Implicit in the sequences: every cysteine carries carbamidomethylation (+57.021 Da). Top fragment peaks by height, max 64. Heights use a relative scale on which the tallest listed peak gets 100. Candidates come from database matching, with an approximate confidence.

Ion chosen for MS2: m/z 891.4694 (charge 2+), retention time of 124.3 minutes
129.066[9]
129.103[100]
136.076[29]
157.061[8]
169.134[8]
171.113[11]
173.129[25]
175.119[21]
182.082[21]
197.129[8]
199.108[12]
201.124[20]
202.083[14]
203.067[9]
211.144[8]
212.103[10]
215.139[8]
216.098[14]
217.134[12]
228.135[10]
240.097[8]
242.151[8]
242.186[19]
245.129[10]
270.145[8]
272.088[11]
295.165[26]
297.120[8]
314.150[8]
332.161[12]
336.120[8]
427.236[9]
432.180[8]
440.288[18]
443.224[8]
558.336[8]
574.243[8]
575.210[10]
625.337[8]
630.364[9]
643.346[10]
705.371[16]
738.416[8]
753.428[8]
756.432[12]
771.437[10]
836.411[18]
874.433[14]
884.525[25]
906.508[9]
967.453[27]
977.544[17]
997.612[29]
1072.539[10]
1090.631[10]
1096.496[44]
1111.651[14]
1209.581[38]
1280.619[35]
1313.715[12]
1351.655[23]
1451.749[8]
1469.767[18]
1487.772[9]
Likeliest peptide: KLPTPFSLLNSDSSLY
Estimated probability: 0.99
Formula: C82H128N18O26
Explained intensity: 27%
Bond coverage: 9 of 15
Protein: Rhophilin-2 (Rhpn2, Q8BWR8)
Protein's organism: Mus musculus
Precursor neutral mass: 1780.924 Da
Fragment assignments:
  136.08 Imm-Y
  182.08 y1
  242.19 b2
  295.17 y2
  314.15 PFS-H2O internal
  332.16 PFS internal
  440.29 b4
  643.35 PTPFSL internal
  753.43 b7-H2O
  771.44 b7
  884.53 b8
  997.61 b9
  1111.65 b10
  1313.72 b12
  1469.77 b14-H2O
  1487.77 b14

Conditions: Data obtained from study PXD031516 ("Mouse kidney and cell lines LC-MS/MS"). The origin of the sample is Mus musculus. Experimental condition: genotype: wild type. The digesting enzyme was trypsin. MS/MS fragmentation: HCD.